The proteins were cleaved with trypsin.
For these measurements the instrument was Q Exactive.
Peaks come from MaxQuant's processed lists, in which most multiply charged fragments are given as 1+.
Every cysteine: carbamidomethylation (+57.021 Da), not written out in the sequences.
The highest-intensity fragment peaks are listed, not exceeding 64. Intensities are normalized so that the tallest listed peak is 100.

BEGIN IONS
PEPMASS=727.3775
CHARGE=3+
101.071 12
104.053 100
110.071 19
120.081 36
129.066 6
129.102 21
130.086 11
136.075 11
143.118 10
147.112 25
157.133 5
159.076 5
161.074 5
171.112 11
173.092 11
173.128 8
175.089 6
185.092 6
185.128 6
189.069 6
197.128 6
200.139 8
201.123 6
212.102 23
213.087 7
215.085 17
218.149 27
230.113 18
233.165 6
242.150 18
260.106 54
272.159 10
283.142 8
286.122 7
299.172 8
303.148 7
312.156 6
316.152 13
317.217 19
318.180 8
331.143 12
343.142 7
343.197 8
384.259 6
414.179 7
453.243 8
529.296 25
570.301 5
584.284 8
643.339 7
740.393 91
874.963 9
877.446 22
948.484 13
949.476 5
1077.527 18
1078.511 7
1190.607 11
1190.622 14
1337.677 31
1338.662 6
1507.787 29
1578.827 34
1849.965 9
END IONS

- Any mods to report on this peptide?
  Negative.

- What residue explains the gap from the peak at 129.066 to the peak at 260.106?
  The separation is 131.040, consistent with methionine (M) at residue mass 131.040.

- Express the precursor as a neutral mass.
  (m/z − 1.00728) × 3 = 2179.111 Da.

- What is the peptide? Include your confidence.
  1. AGMATGLAGLFLEAHPNPDVAK - 99%

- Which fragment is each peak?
  - a2, 101.071
- immonium M, 104.053
- immonium H, 110.071
- immonium F, 120.081
- b2, 129.066
- y1-18, 129.102
- y1-17, 130.086
- int. GL-28, 143.118
- y1, 147.112
- int. LA-28, 157.133
- int. TG, 159.076
- int. GM-28, 161.074
- int. GL, 171.112
- int. AT, 173.092
- int. PD-28, 185.092
- int. LA, 185.128
- int. GM, 189.069
- y2-18, 200.139
- y2-17, 201.123
- int. PN, 212.102
- int. PD, 213.087
- y2, 218.149
- int. ATG, 230.113
- int. GLA, 242.150
- b3, 260.106
- int. TGL, 272.159
- int. GLAG, 299.172
- a4, 303.148
- int. PDV, 312.156
- y3, 317.217
- int. GLF, 318.180
- b4, 331.143
- int. ATGL, 343.197
- b5-18, 414.179
- y5, 529.296
- b7-18, 584.284
- y6, 643.339
- y7, 740.393
- y17(2+), 874.963
- y8, 877.446
- y9, 948.484
- y10, 1077.527
- y11, 1190.622
- y12, 1337.677
- y14, 1507.787
- y15, 1578.827
- y18, 1849.965

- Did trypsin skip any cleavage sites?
  The peptide contains none.

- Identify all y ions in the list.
  y1, y2, y3, y5, y6, y7, y8, y9, y10, y11, y12, y14, y15, y17 and y18.

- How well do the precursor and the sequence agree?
  +0.5 ppm, based on a calculated m/z of 727.3771.

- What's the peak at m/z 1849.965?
  Identity of m/z 1849.965: y18 - the last 18 residues (TGLAGLFLEAHPNPDVAK), charge 1+.